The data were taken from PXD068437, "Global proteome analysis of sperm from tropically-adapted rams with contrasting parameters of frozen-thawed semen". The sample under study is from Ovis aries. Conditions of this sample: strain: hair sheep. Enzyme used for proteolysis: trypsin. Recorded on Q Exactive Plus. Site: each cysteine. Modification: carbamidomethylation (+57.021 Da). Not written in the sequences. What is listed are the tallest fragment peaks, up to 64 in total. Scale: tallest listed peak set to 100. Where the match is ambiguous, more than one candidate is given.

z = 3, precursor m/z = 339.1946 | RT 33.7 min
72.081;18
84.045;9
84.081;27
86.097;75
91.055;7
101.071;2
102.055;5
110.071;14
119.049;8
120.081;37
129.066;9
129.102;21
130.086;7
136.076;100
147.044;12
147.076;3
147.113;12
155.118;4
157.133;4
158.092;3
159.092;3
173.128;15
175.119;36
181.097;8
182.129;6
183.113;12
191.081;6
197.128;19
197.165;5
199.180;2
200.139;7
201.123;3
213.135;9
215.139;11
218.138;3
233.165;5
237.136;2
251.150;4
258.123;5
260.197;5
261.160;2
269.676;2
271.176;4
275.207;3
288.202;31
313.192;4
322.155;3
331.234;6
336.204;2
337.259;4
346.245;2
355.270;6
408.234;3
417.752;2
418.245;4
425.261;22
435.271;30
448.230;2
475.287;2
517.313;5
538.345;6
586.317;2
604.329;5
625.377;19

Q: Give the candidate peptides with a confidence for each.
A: {"YQVSIHLR": "99%"}

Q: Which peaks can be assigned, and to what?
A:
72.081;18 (imm. V)
84.045;9 (imm. Q-NH3)
84.081;27 (none)
86.097;75 (imm. L/I)
91.055;7 (none)
101.071;2 (imm. Q)
102.055;5 (none)
110.071;14 (imm. H)
119.049;8 (none)
120.081;37 (none)
129.066;9 (none)
129.102;21 (none)
130.086;7 (none)
136.076;100 (imm. Y)
147.044;12 (none)
147.076;3 (none)
147.113;12 (none)
155.118;4 (none)
157.133;4 (none)
158.092;3 (y1-NH3+)
159.092;3 (none)
173.128;15 (internal-SI-CO)
175.119;36 (y1+)
181.097;8 (none)
182.129;6 (none)
183.113;12 (internal-SI-H2O)
191.081;6 (none)
197.128;19 (none)
197.165;5 (none)
199.180;2 (none)
200.139;7 (none)
201.123;3 (internal-SI)
213.135;9 (y3++)
215.139;11 (none)
218.138;3 (none)
233.165;5 (none)
237.136;2 (none)
251.150;4 (internal-IH)
258.123;5 (none)
260.197;5 (none)
261.160;2 (y4-NH3++)
269.676;2 (y4++)
271.176;4 (y2-NH3+)
275.207;3 (none)
288.202;31 (y2+)
313.192;4 (y5++)
322.155;3 (none)
331.234;6 (none)
336.204;2 (none)
337.259;4 (none)
346.245;2 (none)
355.270;6 (none)
408.234;3 (y3-NH3+)
417.752;2 (y7-H2O++)
418.245;4 (y7-NH3++)
425.261;22 (y3+)
435.271;30 (none)
448.230;2 (none)
475.287;2 (none)
517.313;5 (none)
538.345;6 (y4+)
586.317;2 (none)
604.329;5 (none)
625.377;19 (y5+)